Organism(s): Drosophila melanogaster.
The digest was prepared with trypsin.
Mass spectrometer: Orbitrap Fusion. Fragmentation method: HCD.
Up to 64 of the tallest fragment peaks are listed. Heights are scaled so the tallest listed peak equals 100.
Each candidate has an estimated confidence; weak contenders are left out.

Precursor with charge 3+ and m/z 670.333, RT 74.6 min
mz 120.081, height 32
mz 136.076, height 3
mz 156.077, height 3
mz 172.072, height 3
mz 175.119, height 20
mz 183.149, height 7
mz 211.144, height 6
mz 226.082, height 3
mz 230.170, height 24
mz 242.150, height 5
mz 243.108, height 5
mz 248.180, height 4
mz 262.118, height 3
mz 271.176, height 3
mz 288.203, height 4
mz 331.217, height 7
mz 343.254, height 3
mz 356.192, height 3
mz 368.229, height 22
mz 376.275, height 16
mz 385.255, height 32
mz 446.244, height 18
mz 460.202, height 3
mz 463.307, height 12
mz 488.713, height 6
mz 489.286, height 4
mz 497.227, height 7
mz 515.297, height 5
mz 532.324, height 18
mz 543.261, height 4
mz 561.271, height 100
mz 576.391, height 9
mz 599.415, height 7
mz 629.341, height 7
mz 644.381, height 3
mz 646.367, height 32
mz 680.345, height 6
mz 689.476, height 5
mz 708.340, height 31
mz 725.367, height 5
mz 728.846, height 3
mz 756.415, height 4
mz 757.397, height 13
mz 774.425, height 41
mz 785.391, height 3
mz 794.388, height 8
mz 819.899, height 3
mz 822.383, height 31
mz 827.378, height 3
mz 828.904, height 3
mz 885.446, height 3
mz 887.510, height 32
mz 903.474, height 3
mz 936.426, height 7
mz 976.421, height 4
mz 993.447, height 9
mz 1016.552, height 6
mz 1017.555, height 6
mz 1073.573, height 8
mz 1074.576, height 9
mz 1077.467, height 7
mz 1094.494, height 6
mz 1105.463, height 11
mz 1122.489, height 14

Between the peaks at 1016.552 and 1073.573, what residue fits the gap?
Delta = 57.021; match: glycine (G) (residue mass 57.021).

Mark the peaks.
b3 (561.271) | y6 (774.425) | imm F (120.081) | y3 (385.255) | y5 (646.367) | y7 (887.510) | b5 (822.383) | b4 (708.340) | cleaved tag (230.170) | y3-NH3 (368.229) | y1 (175.119) | y4 (532.324) | b2 (446.244) | b8 (1122.489) | y6-NH3 (757.397) | b8-NH3 (1105.463) | y9 isotope (1074.576) | b7 (993.447) | y9 (1073.573) | a5 (794.388) | int. PI-CO (183.149) | b6 (936.426) | y5-NH3 (629.341) | b1 (331.217) | a4 (680.345) | y8 isotope (1017.555) | a8 (1094.494) | y8 (1016.552) | int. PI (211.144) | int. QN (243.108) | int. IQ (242.150) | y4-NH3 (515.297) | y2 (288.203) | b7-NH3 (976.421) | b3-H2O (543.261) | int. NG (172.072) | int. IQN (356.192) | y2-NH3 (271.176) | int. FN (262.118)

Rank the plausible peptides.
{"(+229.16)-TDDFNNGEIQNFPIR": "99%"}

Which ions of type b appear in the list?
b1, b2, b3, b4, b5, b6, b7 and b8.

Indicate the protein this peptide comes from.
Solute carrier family 12 member 9 (Dmel\CG10413, Q9VJ75), residues 678 to 692.